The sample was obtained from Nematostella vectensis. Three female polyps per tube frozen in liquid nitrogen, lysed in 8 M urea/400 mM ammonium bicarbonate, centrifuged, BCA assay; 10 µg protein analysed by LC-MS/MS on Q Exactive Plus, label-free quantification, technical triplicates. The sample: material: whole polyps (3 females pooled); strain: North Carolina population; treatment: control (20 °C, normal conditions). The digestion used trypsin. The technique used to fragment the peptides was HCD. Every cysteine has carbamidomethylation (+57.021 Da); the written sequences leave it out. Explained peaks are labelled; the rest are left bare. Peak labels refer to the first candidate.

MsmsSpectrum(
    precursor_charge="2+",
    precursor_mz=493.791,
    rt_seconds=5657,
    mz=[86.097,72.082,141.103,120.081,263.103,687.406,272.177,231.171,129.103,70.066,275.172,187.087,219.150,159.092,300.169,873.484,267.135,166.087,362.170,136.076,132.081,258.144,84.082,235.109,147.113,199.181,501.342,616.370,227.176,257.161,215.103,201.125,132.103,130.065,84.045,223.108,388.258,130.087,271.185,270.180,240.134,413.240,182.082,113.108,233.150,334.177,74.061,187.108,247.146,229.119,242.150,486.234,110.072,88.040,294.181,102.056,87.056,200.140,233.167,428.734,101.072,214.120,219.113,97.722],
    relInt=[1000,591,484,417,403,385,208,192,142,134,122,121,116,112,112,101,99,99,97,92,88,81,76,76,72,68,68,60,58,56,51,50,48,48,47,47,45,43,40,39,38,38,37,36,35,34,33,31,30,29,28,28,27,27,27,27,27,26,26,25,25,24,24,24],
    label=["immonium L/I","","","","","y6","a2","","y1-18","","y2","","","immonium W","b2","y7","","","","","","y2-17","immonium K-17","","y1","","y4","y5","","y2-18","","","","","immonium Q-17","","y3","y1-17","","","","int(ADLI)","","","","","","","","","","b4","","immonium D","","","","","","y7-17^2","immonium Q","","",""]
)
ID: LWADLIQK - very strong
Mods: none
Molecular formula: C47H75N11O12
Monoisotopic mass: 985.5597 Da
Intensity explained: 42%
Bonds covered: 7 of 7